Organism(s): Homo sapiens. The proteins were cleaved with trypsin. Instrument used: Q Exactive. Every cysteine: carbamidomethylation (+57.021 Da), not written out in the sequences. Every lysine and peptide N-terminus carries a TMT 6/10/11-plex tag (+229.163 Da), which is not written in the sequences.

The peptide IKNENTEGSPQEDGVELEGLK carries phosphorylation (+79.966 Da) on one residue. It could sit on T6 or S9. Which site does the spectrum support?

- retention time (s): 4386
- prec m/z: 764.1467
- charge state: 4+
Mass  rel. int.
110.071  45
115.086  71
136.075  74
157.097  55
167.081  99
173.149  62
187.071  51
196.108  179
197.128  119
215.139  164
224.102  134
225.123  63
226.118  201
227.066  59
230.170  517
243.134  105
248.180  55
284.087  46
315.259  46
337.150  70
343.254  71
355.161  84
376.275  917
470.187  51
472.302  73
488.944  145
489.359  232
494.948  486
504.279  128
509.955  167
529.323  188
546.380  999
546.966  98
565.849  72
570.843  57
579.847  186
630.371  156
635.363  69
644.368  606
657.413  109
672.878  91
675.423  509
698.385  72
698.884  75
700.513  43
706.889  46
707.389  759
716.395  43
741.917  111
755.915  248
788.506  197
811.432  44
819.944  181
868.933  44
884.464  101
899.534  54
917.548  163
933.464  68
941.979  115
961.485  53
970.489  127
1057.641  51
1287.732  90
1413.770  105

Take b6 2+ at 579.847, b7 2+ at 644.368 and b8 2+ at 672.878: this evidence fits S9 and not T6. The modification is located at S9, i.e. IKNENTEGS[Phospho]PQEDGVELEGLK.

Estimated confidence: 99%
Peaks accounted for: 546.380 (y3); 376.275 (y1); 707.389 (b9-H3PO4 2+); 644.368 (b7 2+); 230.170 (cleaved tag); 675.423 (y4); 755.915 (b10-H3PO4 2+); 489.359 (y2); 226.118 (int(PQ)); 788.506 (y5); 529.323 (b5 2+); 579.847 (b6 2+); 819.944 (b11-H3PO4 2+); 215.139 (int(EL-CO)); 917.548 (y6); 970.489 (b14-H3PO4 2+); 941.979 (b13-H3PO4 2+); 657.413 (y4-H2O); 243.134 (int(EL)); 1413.770 (b9-H3PO4); 884.464 (b12-H3PO4 2+); 672.878 (b8 2+); 1287.732 (b7); 355.161 (int(PQE)); 472.302 (b4 2+); 343.254 (b1); 337.150 (int(PQE-H2O)); 635.363 (b7-H2O 2+); 225.123 (int(EL-H2O)); 570.843 (b6-H2O 2+); 157.097 (int(GV)); 899.534 (y6-H2O); 187.071 (int(EG)); 1057.641 (b5); 470.187 (int(PQED)); 315.259 (a1); 868.933 (b11 2+); 700.513 (b2)